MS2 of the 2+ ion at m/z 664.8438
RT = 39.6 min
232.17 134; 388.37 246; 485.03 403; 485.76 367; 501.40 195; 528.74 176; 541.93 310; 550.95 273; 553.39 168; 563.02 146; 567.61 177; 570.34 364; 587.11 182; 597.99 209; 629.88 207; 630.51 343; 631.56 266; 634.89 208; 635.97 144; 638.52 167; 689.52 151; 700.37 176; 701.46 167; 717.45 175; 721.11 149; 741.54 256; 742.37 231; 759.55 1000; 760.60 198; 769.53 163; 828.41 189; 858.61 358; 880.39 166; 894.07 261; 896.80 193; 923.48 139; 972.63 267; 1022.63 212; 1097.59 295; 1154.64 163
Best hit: IDQNVEELK[+27.9949]GR
Assignment confidence: fairly confident
Other candidates: none
Mods: formylation on K9
Bonds covered: 9 of 10
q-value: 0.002
Taxon: Homo sapiens
Peak annotations:
y2 232.17
y3 388.37
y4 501.40
y9-H2O++ 541.93
y9++ 550.95
b5-NH3 553.39
b5 570.34
y5 630.51
y6-H2O 741.54
y6 759.55
y6 isotope 760.60
b7 828.41
y7 858.61
b8-H2O 923.48
y8 972.63
b9 1097.59
b10 1154.64

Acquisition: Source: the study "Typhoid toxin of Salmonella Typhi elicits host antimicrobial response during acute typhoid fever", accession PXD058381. In terms of species, the sample is from Homo sapiens. Sample conditions: material: blood plasma, immunodepleted of 14 abundant proteins. The proteins underwent trypsin digestion. Instrument: LTQ Orbitrap Elite, CID. The fragment scans are low resolution (about ±0.5 m/z).